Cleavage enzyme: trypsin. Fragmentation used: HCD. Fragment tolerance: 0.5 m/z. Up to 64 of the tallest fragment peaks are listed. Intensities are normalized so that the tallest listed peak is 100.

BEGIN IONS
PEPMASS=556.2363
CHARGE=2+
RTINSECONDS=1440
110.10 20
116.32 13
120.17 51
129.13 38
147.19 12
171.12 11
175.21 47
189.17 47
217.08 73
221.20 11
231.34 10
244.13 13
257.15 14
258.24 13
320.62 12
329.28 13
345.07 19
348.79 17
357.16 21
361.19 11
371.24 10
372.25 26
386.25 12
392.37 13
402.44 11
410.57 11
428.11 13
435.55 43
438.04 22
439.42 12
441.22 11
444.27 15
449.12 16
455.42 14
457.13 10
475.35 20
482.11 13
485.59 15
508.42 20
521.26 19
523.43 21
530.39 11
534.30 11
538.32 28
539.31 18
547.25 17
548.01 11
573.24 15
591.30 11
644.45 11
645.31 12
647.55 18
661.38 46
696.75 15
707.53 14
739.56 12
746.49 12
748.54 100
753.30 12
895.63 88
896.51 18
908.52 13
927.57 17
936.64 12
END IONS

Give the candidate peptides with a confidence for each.
SEFSGENADR 0.99

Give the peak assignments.
120.17 F immonium, 175.21 y1, 189.17 a2, 217.08 b2, 361.19 y3, 475.35 y4, 508.42 b5, 547.25 p-18^2+, 661.38 y6, 748.54 y7, 895.63 y8, 896.51 y8 iso1